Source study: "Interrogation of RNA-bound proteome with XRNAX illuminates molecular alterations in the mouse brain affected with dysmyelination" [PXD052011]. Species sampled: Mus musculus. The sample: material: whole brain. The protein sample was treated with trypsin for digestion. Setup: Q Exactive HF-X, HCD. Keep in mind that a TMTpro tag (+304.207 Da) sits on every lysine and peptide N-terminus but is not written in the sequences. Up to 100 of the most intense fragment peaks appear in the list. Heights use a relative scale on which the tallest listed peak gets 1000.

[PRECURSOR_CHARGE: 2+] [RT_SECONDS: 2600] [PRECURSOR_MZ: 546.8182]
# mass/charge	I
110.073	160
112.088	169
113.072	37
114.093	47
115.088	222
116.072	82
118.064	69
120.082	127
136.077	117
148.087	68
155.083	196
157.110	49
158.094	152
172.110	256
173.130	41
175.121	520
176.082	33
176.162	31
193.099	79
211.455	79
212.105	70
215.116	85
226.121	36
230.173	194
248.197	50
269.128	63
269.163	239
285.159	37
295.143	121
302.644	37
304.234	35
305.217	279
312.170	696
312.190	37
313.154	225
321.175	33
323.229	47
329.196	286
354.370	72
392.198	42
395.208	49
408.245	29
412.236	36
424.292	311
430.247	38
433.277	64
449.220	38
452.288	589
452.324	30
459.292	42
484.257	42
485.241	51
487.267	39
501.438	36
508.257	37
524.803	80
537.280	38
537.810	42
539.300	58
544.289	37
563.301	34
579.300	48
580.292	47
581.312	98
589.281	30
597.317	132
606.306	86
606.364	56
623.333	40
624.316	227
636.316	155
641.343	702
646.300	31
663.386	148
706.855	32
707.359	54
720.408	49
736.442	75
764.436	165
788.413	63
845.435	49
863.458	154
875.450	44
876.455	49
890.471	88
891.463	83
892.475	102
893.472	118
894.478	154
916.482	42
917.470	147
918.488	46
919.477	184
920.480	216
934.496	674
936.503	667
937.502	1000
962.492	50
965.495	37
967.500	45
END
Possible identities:
1) FPGGTPGR - almost certain, 99%
PTMs: only the fixed ones
Mass error: +15.6 ppm
Intensity explained: 40%
Cleavages seen: 6 of 7
Neutral mass: 1091.622 Da
Matched peaks: [(641.343, "y7"), (312.170, "y3-NH3"), (452.288, "b1"), (175.121, "y1"), (424.292, "a1"), (329.196, "y3"), (305.217, "tag ion"), (624.316, "y7-NH3"), (313.154, "internal-PGGT"), (112.088, "R-NH3 immonium"), (764.436, "b5"), (158.094, "y1-NH3"), (663.386, "b4"), (120.082, "F immonium"), (215.116, "y2-NH3"), (736.442, "a5"), (212.105, "internal-PGG"), (606.364, "b3"), (157.110, "y1-H2O"), (537.810, "precursor-H2O++"), (623.333, "y7-H2O"), (487.267, "y5"), (430.247, "y4"), (544.289, "y6"), (412.236, "y4-H2O"), (321.175, "y7++")]